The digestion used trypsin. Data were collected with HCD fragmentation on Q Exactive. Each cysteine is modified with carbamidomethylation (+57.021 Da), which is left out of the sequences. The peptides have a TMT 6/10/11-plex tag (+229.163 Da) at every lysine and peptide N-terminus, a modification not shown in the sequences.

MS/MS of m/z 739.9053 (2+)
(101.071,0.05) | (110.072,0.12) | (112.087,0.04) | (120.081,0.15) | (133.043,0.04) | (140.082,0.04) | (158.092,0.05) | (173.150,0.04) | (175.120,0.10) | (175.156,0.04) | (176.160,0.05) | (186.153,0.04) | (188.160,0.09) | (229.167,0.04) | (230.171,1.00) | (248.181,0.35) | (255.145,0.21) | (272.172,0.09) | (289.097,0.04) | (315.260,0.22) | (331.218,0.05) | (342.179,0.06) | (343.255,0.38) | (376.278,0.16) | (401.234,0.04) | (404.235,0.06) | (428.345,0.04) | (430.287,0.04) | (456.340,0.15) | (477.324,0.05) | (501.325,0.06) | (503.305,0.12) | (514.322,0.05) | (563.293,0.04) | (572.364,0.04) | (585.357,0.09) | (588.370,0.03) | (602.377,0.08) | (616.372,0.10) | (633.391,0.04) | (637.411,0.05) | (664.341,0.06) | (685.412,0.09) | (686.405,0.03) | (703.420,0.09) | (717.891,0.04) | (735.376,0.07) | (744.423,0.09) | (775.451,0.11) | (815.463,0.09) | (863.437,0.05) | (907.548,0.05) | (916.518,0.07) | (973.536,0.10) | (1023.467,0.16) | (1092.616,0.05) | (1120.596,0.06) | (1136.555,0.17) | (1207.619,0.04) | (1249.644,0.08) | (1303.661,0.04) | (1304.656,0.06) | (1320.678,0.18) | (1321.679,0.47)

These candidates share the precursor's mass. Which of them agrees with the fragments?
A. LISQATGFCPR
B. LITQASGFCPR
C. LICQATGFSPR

C fits best.

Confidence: 0.99
Marked peaks: 101.071 imm Q, 112.087 imm R-NH3, 120.081 imm F, 133.043 imm C(cam), 158.092 y1-NH3, 175.120 y1, 230.171 intact tag, 255.145 y2-NH3, 272.172 y2, 315.260 a1, 342.179 y3-NH3, 343.255 b1, 428.345 a2, 456.340 b2, 563.293 y5, 588.370 a3, 616.372 b3, 664.341 y6, 735.376 y7, 744.423 b4, 815.463 b5, 863.437 y8, 916.518 b6, 973.536 b7, 1023.467 y9, 1120.596 b8, 1136.555 y10, 1207.619 b9